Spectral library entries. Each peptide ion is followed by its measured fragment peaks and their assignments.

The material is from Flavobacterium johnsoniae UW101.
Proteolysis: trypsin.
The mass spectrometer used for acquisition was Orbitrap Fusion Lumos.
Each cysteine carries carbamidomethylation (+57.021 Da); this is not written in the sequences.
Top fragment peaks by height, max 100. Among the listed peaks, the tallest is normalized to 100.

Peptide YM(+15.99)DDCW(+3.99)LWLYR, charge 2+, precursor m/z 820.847
136.0754 / 74% = imm Y, 136.2796 / 9%, 163.6355 / 10%, 163.7822 / 11%, 171.4277 / 10%, 175.1187 / 44% = y1, 181.0861 / 13%, 186.4790 / 13%
230.0809 / 92%, 247.1075 / 23% = b2-CH4SO, 338.1817 / 34% = y2, 376.7449 / 16%, 426.1345 / 15% = b3, 438.1261 / 18%, 451.2664 / 23% = y3, 455.1513 / 15%
632.3729 / 26%, 637.3472 / 67% = y4, 746.4130 / 21%, 750.4310 / 34% = y5, 894.4818 / 14%, 909.4776 / 60%, 923.4799 / 18% = y6-NH3, 940.4987 / 38% = y6
1056.5477 / 86%, 1100.5363 / 43% = y7, 1169.6274 / 23%, 1215.5599 / 45% = y8, 1330.5900 / 100% = y9, 1331.4130 / 15%, 1402.3452 / 16%
Confidence in the match: probable, 90%

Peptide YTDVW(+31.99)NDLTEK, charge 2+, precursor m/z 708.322
124.6293 / 5%, 127.4067 / 6%, 129.1022 / 19% = y1-H2O, 130.0861 / 9% = y1-NH3, 134.1871 / 6%, 136.0755 / 100% = imm Y, 139.4357 / 6%, 147.1126 / 16% = y1
154.8691 / 6%, 159.0761 / 8%, 167.0728 / 6%, 175.0867 / 9%, 178.2089 / 14%, 187.1073 / 11%, 187.6893 / 6%, 192.1019 / 46%
200.1392 / 23%, 203.7293 / 7%, 215.1383 / 9% = internal LT, 217.0817 / 17% = internal TD, 228.1341 / 15%, 237.1234 / 47% = a2, 246.1242 / 8%, 247.1077 / 19% = b2-H2O
265.1181 / 20% = b2, 274.1043 / 11%, 274.1201 / 9%, 275.1039 / 10%, 278.4424 / 8%, 297.1555 / 11%, 310.5559 / 7%, 316.6453 / 8%
327.2057 / 9%, 333.1918 / 11%, 336.9509 / 7%, 338.1225 / 8%, 344.6485 / 7%, 357.1403 / 16%, 361.8649 / 7%, 361.8945 / 8%
362.1358 / 30% = b3-H2O, 375.1504 / 12%, 377.2041 / 25% = y3, 380.1461 / 37% = b3, 444.2060 / 8% = internal NDLT, 452.2231 / 17%, 455.2067 / 11%, 490.2865 / 9% = y4
527.2484 / 7%, 555.0762 / 8%, 614.0445 / 8%, 636.2901 / 44%, 654.3004 / 16%, 719.3578 / 55% = y6, 725.3359 / 25%, 774.3723 / 12%
849.4442 / 9%, 909.4022 / 43%, 919.4152 / 26% = y7-H2O, 927.4090 / 35%, 937.4296 / 19% = y7, 1018.4827 / 13% = y8-H2O, 1036.4952 / 12% = y8, 1040.4886 / 10%
1041.5005 / 11%, 1151.5210 / 36% = y9, 1199.5582 / 9%, 1227.5743 / 11%, 1252.5760 / 14% = y10
Confidence in the match: probable, 90%

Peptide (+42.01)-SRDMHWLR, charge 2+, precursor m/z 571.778
110.0704 / 20% = imm H, 112.0858 / 8% = imm R-NH3, 112.9721 / 5%, 113.0704 / 8%, 115.5838 / 5%, 120.0799 / 14%, 123.2068 / 6%, 129.1013 / 27%
133.2263 / 7%, 136.0749 / 14%, 147.1123 / 10%, 148.7395 / 6%, 151.4737 / 6%, 158.0916 / 11% = y1-NH3, 159.0906 / 34% = imm W, 170.8538 / 7%
171.1121 / 11%, 175.1178 / 97% = y1, 197.1024 / 15%, 202.0815 / 8%, 226.1174 / 10%, 227.1126 / 17%, 247.9913 / 9%, 260.1954 / 9%
288.2017 / 21% = y2, 289.1608 / 17%, 304.1591 / 10%, 320.9165 / 8%, 322.1867 / 10%, 332.1043 / 8%, 356.5325 / 8%, 401.1748 / 19% = b3
428.1808 / 17% = b6^2+, 457.2493 / 12% = y3-NH3, 474.2792 / 13% = y3, 507.2561 / 23% = y7^2+, 508.7334 / 8%, 523.0848 / 10%, 524.7715 / 12%, 534.2595 / 19%
539.7778 / 9%, 540.2763 / 10%, 546.9196 / 10%, 553.7612 / 9%, 554.2604 / 26%, 556.7717 / 79%, 562.7710 / 100% = prec-H2O^2+, 563.8089 / 10%
611.3359 / 18% = y4, 633.3582 / 12%, 669.2728 / 39% = b5, 742.3777 / 32% = y5, 746.5027 / 11%, 819.4166 / 13%, 822.3682 / 9%, 827.3559 / 9% = a6
839.3948 / 9% = y6-H2O, 855.3500 / 17% = b6, 857.4019 / 52% = y6, 871.4366 / 11%, 931.4930 / 16%, 940.4392 / 20% = a7, 968.4309 / 28% = b7, 971.4365 / 9%
985.4597 / 12%, 1130.4395 / 10%
Confidence in the match: probable, 85%